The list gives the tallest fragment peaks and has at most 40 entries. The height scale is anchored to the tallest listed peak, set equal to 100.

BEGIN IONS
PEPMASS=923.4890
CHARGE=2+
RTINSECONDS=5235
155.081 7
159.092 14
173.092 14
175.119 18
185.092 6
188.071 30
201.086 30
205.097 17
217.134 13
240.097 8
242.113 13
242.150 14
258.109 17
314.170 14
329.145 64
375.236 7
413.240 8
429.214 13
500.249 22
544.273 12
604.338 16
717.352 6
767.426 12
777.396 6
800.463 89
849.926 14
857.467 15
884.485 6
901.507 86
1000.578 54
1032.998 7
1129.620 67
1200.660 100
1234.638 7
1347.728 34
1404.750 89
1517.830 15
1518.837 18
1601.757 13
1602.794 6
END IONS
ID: AEQLGFAEVTPVTGASLR
Confidence in the match: very high, 99%
PTMs: none | Molecular formula: C81H132N22O27 | Theoretical neutral mass: 1844.9632 Da | Mass error: +0.1 ppm | Intensity explained: 77% | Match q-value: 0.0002 | Protein match: Double-stranded RNA-specific adenosine deaminase (Adar, P55266) | Residues: 745-762
Assignments: [(173.092, "a2+"), (175.119, "y1+"), (201.086, "b2+"), (205.097, "internal GF"), (240.097, "internal EQ-H2O"), (242.150, "internal QL"), (258.109, "internal EQ"), (329.145, "b3+"), (375.236, "y3+"), (604.338, "y6+"), (717.352, "b7+"), (800.463, "y8+"), (884.485, "y9-NH3+"), (901.507, "y9+"), (1000.578, "y10+"), (1129.620, "y11+"), (1200.660, "y12+"), (1347.728, "y13+"), (1404.750, "y14+"), (1517.830, "y15+"), (1518.837, "y15+ isotope")]

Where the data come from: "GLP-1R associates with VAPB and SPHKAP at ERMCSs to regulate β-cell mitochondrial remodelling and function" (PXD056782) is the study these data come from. The sample analysed here came from Rattus norvegicus. The sample: material: beta cell line (insulinoma cells); extract: anti-FLAG co-immunoprecipitate, on-bead tryptic digest. Cleaved with trypsin. Note that the data were acquired on Q Exactive with HCD fragmentation.